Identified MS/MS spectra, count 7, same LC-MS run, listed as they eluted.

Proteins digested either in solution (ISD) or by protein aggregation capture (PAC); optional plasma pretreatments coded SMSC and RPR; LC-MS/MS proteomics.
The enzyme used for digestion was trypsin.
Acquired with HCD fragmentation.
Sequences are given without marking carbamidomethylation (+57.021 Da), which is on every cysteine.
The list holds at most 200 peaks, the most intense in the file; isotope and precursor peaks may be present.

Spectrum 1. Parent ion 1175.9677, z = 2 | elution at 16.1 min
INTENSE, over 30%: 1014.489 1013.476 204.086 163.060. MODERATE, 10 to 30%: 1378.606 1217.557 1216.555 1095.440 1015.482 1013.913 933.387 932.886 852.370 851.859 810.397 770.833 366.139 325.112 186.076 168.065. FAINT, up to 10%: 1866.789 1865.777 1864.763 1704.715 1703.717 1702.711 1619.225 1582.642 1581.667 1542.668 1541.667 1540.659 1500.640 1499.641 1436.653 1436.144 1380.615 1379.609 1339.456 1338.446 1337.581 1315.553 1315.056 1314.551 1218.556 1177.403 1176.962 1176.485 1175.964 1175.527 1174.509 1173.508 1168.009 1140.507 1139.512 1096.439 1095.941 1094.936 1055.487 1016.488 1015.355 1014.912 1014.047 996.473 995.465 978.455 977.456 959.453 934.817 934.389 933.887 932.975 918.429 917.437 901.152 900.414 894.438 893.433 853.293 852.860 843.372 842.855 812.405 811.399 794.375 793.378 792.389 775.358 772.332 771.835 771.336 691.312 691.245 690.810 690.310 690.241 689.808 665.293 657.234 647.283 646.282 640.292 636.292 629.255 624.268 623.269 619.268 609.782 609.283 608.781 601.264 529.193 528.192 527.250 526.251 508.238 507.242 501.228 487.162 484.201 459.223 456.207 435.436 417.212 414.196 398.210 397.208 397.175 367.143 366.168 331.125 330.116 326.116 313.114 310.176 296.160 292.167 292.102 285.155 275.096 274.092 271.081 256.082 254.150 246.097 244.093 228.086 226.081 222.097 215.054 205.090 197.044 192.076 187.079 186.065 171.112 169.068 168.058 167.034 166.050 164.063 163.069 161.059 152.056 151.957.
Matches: {"GINESYK plus an N-glycan near 1541 Da; its composition is open": "high"}
Fragment annotation: 310.176 -> y2, 397.208 -> y3, 526.251 -> y4, 640.292 -> y5, 285.155 -> b3, 414.196 -> b4, 501.228 -> b5, 292.167 -> y2-H2O, 508.238 -> y4-H2O, 623.269 -> y5-NH3, 646.282 -> b6-H2O, 168.065 -> HexNAc-2H2O, 186.076 -> HexNAc-H2O, 204.086 -> HexNAc, 366.139 -> HexHexNAc, 507.242 -> Y1^2, 528.192 -> Hex2HexNAc, 608.781 -> Y2^2, 689.808 -> Y3^2, 770.833 -> Y4^2, 810.397 -> Y0, 851.859 -> Y5^2, 1013.476 -> Y1, 1216.555 -> Y2, 1378.606 -> Y3, 1540.659 -> Y4, 1702.711 -> Y5, 1175.964 -> precursor^2, 226.081 -> internal-NE-H2O, 244.093 -> internal-NE, 313.114 -> internal-NES-H2O, 331.125 -> internal-NES, 169.068 -> HexNAc-2H2O+i, 187.079 -> HexNAc-H2O+i, 205.090 -> HexNAc+i, 367.143 -> HexHexNAc+i, 398.210 -> y3+i, 527.250 -> y4+i, 529.193 -> Hex2HexNAc+i, 609.283 -> Y2^2+i, 609.782 -> Y2^2+2i, 624.268 -> y5-NH3+i, 647.283 -> b6-H2O+i, 690.310 -> Y3^2+i, 690.810 -> Y3^2+2i, 691.312 -> Y3^2+3i, 771.336 -> Y4^2+i, 771.835 -> Y4^2+2i, 772.332 -> Y4^2+3i, 811.399 -> Y0+i, 812.405 -> Y0+2i, 1014.489 -> Y1+i, 1217.557 -> Y2+i, 1218.556 -> Y2+2i, 1379.609 -> Y3+i, 1380.615 -> Y3+2i, 1541.667 -> Y4+i, 1542.668 -> Y4+2i, 1703.717 -> Y5+i, 1704.715 -> Y5+2i

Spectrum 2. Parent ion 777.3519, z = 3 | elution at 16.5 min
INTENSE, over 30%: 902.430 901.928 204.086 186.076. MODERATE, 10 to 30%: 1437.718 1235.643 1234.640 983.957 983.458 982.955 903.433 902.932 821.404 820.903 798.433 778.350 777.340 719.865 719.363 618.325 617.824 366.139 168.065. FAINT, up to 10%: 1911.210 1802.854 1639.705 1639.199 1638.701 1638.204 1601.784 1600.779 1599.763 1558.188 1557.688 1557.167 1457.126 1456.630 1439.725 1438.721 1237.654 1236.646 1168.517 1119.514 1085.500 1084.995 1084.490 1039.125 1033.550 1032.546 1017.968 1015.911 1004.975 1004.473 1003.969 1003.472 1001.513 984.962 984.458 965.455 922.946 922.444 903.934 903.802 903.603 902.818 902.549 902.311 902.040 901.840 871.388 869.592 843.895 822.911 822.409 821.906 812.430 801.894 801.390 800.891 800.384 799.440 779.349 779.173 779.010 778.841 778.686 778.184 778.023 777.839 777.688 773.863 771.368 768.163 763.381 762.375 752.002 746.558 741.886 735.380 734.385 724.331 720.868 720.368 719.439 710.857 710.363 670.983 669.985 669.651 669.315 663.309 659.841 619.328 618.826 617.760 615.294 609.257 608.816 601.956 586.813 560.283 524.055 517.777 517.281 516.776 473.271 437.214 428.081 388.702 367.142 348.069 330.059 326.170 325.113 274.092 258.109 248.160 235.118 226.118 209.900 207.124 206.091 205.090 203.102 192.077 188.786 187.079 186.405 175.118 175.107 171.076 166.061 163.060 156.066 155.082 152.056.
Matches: {"TTPHPEVPQTK with O-linked sugar of composition HexNAc3Hex3 (+1095.397 Da) (unlocalised)": "high"}
Fragment annotation: 248.160 -> y2, 473.271 -> y4, 798.433 -> y7, 1032.546 -> y9, 516.776 -> y9^2, 203.102 -> b2, 437.214 -> b4, 663.309 -> b6, 762.375 -> b7, 175.107 -> a2, 734.385 -> a7, 168.065 -> HexNAc-2H2O, 186.076 -> HexNAc-H2O, 204.086 -> HexNAc, 366.139 -> HexHexNAc, 617.824 -> Y0^2, 719.363 -> Y1^2, 1234.640 -> Y0, 1437.718 -> Y1, 207.124 -> internal-PH-CO, 226.118 -> internal-PQ, 235.118 -> internal-PH, 326.170 -> internal-PEV, 560.283 -> internal-PHPEV, 187.079 -> HexNAc-H2O+i, 205.090 -> HexNAc+i, 206.091 -> HexNAc+2i, 367.142 -> HexHexNAc+i, 517.281 -> y9^2+i, 618.325 -> Y0^2+i, 618.826 -> Y0^2+2i, 619.328 -> Y0^2+3i, 719.865 -> Y1^2+i, 720.368 -> Y1^2+2i, 720.868 -> Y1^2+3i, 763.381 -> b7+i, 799.440 -> y7+i, 1033.550 -> y9+i, 1235.643 -> Y0+i, 1236.646 -> Y0+2i, 1237.654 -> Y0+3i, 1438.721 -> Y1+i, 1439.725 -> Y1+2i

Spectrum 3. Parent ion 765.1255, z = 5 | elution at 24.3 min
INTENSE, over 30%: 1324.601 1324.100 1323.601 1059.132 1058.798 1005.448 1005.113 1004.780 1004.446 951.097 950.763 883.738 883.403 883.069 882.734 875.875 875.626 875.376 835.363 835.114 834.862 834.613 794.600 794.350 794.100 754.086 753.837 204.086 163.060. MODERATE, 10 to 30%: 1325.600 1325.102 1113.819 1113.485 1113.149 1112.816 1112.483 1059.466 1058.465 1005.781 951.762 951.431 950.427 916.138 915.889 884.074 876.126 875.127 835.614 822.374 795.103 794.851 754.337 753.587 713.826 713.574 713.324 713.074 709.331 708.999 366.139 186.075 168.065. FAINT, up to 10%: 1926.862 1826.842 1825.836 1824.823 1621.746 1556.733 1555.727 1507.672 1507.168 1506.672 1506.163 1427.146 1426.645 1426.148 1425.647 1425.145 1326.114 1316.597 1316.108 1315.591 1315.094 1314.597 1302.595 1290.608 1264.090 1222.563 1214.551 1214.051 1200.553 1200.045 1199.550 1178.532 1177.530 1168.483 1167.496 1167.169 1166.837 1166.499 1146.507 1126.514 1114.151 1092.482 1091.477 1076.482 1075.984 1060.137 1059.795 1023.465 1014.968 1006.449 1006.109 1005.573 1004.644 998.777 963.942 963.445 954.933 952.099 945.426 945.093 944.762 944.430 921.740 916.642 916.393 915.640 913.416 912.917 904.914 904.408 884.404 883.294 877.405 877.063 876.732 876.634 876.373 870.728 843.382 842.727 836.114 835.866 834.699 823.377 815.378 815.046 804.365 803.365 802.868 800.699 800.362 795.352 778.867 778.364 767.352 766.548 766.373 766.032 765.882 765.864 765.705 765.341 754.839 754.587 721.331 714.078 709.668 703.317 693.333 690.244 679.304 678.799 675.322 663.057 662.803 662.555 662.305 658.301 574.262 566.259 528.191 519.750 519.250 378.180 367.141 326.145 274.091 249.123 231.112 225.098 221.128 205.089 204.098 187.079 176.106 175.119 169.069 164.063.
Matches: {"FTFTSHTPGDHQICLHSN[Glycan:HexNAc2Hex6]STR": "high"}
Calculated monoisotopic mass: 3820.5892 Da
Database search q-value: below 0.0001
Fragment annotation: 175.119 -> y1, 1621.746 -> y14, 249.123 -> b2, 721.331 -> b6, 822.374 -> b7, 1091.477 -> b10, 678.799 -> b12^2, 802.868 -> y14-NH3^2, 231.112 -> b2-H2O, 378.180 -> b3-H2O, 566.259 -> b5-H2O, 703.317 -> b6-H2O, 804.365 -> b7-H2O, 221.128 -> a2, 693.333 -> a6, 168.065 -> HexNAc-2H2O, 186.075 -> HexNAc-H2O, 204.086 -> HexNAc, 366.139 -> HexHexNAc, 528.191 -> Hex2HexNAc, 662.305 -> Y1^4, 713.074 -> Y2^4, 753.587 -> Y3^4, 794.100 -> Y4^4, 815.046 -> Y0^3, 834.613 -> Y5^4, 882.734 -> Y1^3, 950.427 -> Y2^3, 1004.446 -> Y3^3, 1058.465 -> Y4^3, 1112.483 -> Y5^3, 1323.601 -> Y1^2, 1425.145 -> Y2^2, 326.145 -> internal-TSH, 169.069 -> HexNAc-2H2O+i, 187.079 -> HexNAc-H2O+i, 205.089 -> HexNAc+i, 367.141 -> HexHexNAc+i, 662.555 -> Y1^4+i, 662.803 -> Y1^4+2i, 663.057 -> Y1^4+3i, 679.304 -> b12^2+i, 713.324 -> Y2^4+i, 713.574 -> Y2^4+2i, 713.826 -> Y2^4+3i, 753.837 -> Y3^4+i, 754.086 -> Y3^4+2i, 754.337 -> Y3^4+3i, 794.350 -> Y4^4+i, 794.600 -> Y4^4+2i, 794.851 -> Y4^4+3i, 803.365 -> y14-NH3^2+i, 815.378 -> Y0^3+i, 823.377 -> b7+i, 834.862 -> Y5^4+i, 835.114 -> Y5^4+2i, 835.363 -> Y5^4+3i, 883.069 -> Y1^3+i, 883.403 -> Y1^3+2i, 883.738 -> Y1^3+3i, 950.763 -> Y2^3+i, 951.097 -> Y2^3+2i, 951.431 -> Y2^3+3i, 1004.780 -> Y3^3+i, 1005.113 -> Y3^3+2i, 1005.448 -> Y3^3+3i, 1058.798 -> Y4^3+i, 1059.132 -> Y4^3+2i, 1059.466 -> Y4^3+3i, 1092.482 -> b10+i, 1112.816 -> Y5^3+i, 1113.149 -> Y5^3+2i, 1113.485 -> Y5^3+3i, 1324.100 -> Y1^2+i, 1324.601 -> Y1^2+2i, 1325.102 -> Y1^2+3i, 1425.647 -> Y2^2+i, 1426.148 -> Y2^2+2i, 1426.645 -> Y2^2+3i

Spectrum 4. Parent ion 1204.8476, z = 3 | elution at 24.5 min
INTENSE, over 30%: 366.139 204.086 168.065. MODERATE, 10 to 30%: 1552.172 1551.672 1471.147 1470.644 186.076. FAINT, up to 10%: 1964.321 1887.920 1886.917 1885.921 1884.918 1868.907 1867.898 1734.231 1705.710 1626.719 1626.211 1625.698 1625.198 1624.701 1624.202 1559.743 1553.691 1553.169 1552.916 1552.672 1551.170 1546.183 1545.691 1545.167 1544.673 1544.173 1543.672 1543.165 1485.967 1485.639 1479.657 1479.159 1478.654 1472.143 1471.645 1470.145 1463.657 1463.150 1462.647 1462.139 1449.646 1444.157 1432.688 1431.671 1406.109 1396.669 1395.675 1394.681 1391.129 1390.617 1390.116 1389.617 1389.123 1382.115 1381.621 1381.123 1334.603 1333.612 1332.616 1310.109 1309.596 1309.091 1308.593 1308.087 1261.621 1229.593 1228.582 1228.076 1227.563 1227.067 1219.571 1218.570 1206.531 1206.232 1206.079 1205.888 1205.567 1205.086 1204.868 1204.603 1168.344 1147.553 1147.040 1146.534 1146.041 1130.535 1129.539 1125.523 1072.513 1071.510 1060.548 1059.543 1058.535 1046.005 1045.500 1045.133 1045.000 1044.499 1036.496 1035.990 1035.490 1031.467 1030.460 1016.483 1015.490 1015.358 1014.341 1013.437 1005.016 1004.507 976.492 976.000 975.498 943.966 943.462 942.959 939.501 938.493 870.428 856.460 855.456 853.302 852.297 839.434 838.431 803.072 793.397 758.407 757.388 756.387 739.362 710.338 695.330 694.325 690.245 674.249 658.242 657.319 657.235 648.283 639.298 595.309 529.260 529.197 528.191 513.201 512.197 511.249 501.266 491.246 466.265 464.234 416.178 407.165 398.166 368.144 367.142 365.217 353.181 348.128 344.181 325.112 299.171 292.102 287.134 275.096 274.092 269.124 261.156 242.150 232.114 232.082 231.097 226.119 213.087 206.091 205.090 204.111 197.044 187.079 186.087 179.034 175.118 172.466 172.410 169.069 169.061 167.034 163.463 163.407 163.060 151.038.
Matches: {"GQTEIQVNCPPAVTENK carrying about 1728 Da of N-glycan of unsettled composition": "high"}
Fragment annotation: 491.246 -> y4, 855.456 -> y8, 186.087 -> b2, 416.178 -> b4, 529.260 -> b5, 756.387 -> b7, 1030.460 -> b9, 838.431 -> y8-NH3, 269.124 -> b3-H2O, 398.166 -> b4-H2O, 501.266 -> a5, 168.065 -> HexNAc-2H2O, 186.076 -> HexNAc-H2O, 204.086 -> HexNAc, 366.139 -> HexHexNAc, 512.197 -> HexHexNAcFuc, 528.191 -> Hex2HexNAc, 942.959 -> Y0^2, 1044.499 -> Y1^2, 1146.041 -> Y2^2, 1227.067 -> Y3^2, 1308.087 -> Y4^2, 1389.123 -> Y5^2, 1884.918 -> Y0, 213.087 -> internal-TE-H2O, 231.097 -> internal-TE, 242.150 -> internal-IQ, 344.181 -> internal-TEI, 365.217 -> internal-PPAV, 466.265 -> internal-PPAVT, 595.309 -> internal-PPAVTE, 169.069 -> HexNAc-2H2O+i, 187.079 -> HexNAc-H2O+i, 205.090 -> HexNAc+i, 206.091 -> HexNAc+2i, 367.142 -> HexHexNAc+i, 368.144 -> HexHexNAc+2i, 513.201 -> HexHexNAcFuc+i, 529.197 -> Hex2HexNAc+i, 757.388 -> b7+i, 839.434 -> y8-NH3+i, 856.460 -> y8+i, 943.462 -> Y0^2+i, 943.966 -> Y0^2+2i, 1031.467 -> b9+i, 1045.000 -> Y1^2+i, 1045.500 -> Y1^2+2i, 1046.005 -> Y1^2+3i, 1146.534 -> Y2^2+i, 1147.040 -> Y2^2+2i, 1227.563 -> Y3^2+i, 1308.593 -> Y4^2+i, 1309.091 -> Y4^2+2i, 1309.596 -> Y4^2+3i, 1389.617 -> Y5^2+i, 1390.116 -> Y5^2+2i, 1390.617 -> Y5^2+3i, 1885.921 -> Y0+i, 1886.917 -> Y0+2i, 1887.920 -> Y0+3i

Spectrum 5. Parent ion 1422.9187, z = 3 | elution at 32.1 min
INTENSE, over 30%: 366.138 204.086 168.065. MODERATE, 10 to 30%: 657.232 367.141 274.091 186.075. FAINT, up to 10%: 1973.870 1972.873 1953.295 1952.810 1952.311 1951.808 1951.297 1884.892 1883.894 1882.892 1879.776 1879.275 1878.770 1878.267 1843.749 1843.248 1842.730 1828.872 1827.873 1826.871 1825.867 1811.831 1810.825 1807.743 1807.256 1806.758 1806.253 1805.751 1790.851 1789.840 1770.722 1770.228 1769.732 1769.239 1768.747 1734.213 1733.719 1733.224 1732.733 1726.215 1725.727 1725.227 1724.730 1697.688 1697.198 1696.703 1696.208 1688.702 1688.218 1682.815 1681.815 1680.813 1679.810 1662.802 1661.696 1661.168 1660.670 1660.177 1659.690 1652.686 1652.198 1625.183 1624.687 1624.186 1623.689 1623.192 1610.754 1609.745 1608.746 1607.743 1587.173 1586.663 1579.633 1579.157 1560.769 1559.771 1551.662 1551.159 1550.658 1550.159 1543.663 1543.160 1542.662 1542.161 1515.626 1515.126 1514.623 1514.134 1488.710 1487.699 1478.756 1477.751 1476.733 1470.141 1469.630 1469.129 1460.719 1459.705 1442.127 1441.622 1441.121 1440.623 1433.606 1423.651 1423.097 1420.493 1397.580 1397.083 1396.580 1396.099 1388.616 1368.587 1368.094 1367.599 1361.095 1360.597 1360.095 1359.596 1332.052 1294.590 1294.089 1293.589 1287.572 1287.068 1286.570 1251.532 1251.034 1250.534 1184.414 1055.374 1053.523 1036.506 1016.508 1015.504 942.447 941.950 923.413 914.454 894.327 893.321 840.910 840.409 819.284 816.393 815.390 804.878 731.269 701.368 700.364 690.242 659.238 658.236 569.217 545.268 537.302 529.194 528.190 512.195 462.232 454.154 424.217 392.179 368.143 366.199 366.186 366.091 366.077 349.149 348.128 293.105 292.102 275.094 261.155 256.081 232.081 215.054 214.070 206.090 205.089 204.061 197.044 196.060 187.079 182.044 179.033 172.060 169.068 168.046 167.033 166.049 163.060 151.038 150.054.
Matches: {"YAN[Glycan:HexNAc6Hex7Fuc1NeuAc1]ITVDYLYNK": "high"}
Calculated monoisotopic mass: 4265.7290 Da
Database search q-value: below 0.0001
Fragment annotation: 700.364 -> y5, 815.390 -> y6, 1015.504 -> y8, 168.065 -> HexNAc-2H2O, 186.075 -> HexNAc-H2O, 204.086 -> HexNAc, 274.091 -> NeuAc-H2O, 292.102 -> NeuAc, 366.138 -> HexHexNAc, 512.195 -> HexHexNAcFuc, 528.190 -> Hex2HexNAc, 657.232 -> HexHexNAcNeuAc, 1476.733 -> Y0, 1679.810 -> Y1, 1825.867 -> Y1+Fuc, 1882.892 -> Y2, 392.179 -> internal-DYL, 169.068 -> HexNAc-2H2O+i, 187.079 -> HexNAc-H2O+i, 205.089 -> HexNAc+i, 206.090 -> HexNAc+2i, 275.094 -> NeuAc-H2O+i, 293.105 -> NeuAc+i, 367.141 -> HexHexNAc+i, 368.143 -> HexHexNAc+2i, 529.194 -> Hex2HexNAc+i, 658.236 -> HexHexNAcNeuAc+i, 659.238 -> HexHexNAcNeuAc+2i, 701.368 -> y5+i, 816.393 -> y6+i, 1016.508 -> y8+i, 1680.813 -> Y1+i, 1681.815 -> Y1+2i, 1682.815 -> Y1+3i, 1826.871 -> Y1+Fuc+i, 1827.873 -> Y1+Fuc+2i, 1828.872 -> Y1+Fuc+3i, 1883.894 -> Y2+i, 1884.892 -> Y2+2i

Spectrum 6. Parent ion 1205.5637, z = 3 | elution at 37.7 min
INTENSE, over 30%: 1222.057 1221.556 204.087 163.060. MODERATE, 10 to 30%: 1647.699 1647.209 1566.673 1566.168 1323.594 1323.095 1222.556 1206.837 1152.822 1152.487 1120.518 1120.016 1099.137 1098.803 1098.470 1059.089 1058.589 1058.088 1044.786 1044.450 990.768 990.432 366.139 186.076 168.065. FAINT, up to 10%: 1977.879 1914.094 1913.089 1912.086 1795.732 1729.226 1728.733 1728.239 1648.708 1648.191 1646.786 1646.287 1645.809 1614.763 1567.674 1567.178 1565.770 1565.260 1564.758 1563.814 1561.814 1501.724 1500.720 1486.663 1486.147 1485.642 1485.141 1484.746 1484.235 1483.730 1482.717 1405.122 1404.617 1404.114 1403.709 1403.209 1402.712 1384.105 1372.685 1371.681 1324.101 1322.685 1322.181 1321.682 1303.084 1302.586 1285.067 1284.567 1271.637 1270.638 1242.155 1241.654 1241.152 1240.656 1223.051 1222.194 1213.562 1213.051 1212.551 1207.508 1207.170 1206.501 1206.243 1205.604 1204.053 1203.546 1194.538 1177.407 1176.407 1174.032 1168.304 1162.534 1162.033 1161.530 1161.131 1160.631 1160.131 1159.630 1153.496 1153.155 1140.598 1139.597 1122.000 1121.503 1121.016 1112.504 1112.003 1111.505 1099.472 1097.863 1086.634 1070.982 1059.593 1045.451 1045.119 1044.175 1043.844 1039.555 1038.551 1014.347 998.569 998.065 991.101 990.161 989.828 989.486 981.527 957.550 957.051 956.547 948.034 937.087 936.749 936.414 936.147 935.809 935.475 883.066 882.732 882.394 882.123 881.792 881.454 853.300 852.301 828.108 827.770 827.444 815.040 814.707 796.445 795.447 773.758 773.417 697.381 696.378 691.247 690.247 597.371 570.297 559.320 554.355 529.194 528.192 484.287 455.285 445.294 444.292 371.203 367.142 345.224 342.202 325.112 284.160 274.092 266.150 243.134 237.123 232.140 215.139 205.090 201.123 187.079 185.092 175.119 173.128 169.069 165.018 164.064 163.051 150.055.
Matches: {"IEVLVSN[Glycan:HexNAc2Hex8]ATQFIILHSK": "high"}
Calculated monoisotopic mass: 3613.6643 Da
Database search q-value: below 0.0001
Fragment annotation: 371.203 -> y3, 484.287 -> y4, 597.371 -> y5, 1086.634 -> y9, 243.134 -> b2, 342.202 -> b3, 455.285 -> b4, 554.355 -> b5, 1038.551 -> b10-NH3, 215.139 -> a2, 168.065 -> HexNAc-2H2O, 186.076 -> HexNAc-H2O, 204.087 -> HexNAc, 366.139 -> HexHexNAc, 528.192 -> Hex2HexNAc, 773.417 -> Y2^3, 827.444 -> Y3^3, 881.454 -> Y4^3, 935.475 -> Y5^3, 956.547 -> Y0^2, 1058.088 -> Y1^2, 1159.630 -> Y2^2, 1240.656 -> Y3^2, 1321.682 -> Y4^2, 1402.712 -> Y5^2, 1912.086 -> Y0, 169.069 -> HexNAc-2H2O+i, 187.079 -> HexNAc-H2O+i, 205.090 -> HexNAc+i, 367.142 -> HexHexNAc+i, 529.194 -> Hex2HexNAc+i, 773.758 -> Y2^3+i, 957.051 -> Y0^2+i, 957.550 -> Y0^2+2i, 1039.555 -> b10-NH3+i, 1058.589 -> Y1^2+i, 1059.089 -> Y1^2+2i, 1059.593 -> Y1^2+3i, 1160.131 -> Y2^2+i, 1160.631 -> Y2^2+2i, 1161.131 -> Y2^2+3i, 1241.152 -> Y3^2+i, 1241.654 -> Y3^2+2i, 1242.155 -> Y3^2+3i, 1322.181 -> Y4^2+i, 1322.685 -> Y4^2+2i, 1403.209 -> Y5^2+i, 1403.709 -> Y5^2+2i, 1913.089 -> Y0+i, 1914.094 -> Y0+2i

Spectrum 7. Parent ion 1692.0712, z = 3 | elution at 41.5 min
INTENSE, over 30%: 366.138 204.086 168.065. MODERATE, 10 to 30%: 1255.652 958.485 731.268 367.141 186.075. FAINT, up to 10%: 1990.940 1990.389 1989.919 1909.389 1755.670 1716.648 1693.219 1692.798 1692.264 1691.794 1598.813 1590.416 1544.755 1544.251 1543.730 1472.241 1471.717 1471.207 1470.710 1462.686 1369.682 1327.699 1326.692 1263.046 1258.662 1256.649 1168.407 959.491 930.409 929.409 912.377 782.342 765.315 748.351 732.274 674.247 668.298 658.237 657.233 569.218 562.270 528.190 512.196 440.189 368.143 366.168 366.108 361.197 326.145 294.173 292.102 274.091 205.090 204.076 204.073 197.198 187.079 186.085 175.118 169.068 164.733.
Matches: {"NPNNDQVFPNGTLAPSIPIWGGSWR with an N-glycan of about 2337 Da, composition not settled": "high"}
Fragment annotation: 175.118 -> y1, 361.197 -> y2, 562.270 -> y5, 748.351 -> y6, 958.485 -> y8, 1255.652 -> y11, 1326.692 -> y12, 326.145 -> b3, 440.189 -> b4, 782.342 -> b7, 929.409 -> b8, 366.168 -> y6-NH3^2, 765.315 -> b7-NH3, 912.377 -> b8-NH3, 168.065 -> HexNAc-2H2O, 186.075 -> HexNAc-H2O, 204.086 -> HexNAc, 366.138 -> HexHexNAc, 512.196 -> HexHexNAcFuc, 528.190 -> Hex2HexNAc, 1470.710 -> Y1^2, 1543.730 -> Y1+Fuc^2, 668.298 -> internal-PNNDQV, 169.068 -> HexNAc-2H2O+i, 187.079 -> HexNAc-H2O+i, 205.090 -> HexNAc+i, 367.141 -> HexHexNAc+i, 368.143 -> HexHexNAc+2i, 930.409 -> b8+i, 959.491 -> y8+i, 1256.649 -> y11+i, 1327.699 -> y12+i, 1471.207 -> Y1^2+i, 1471.717 -> Y1^2+2i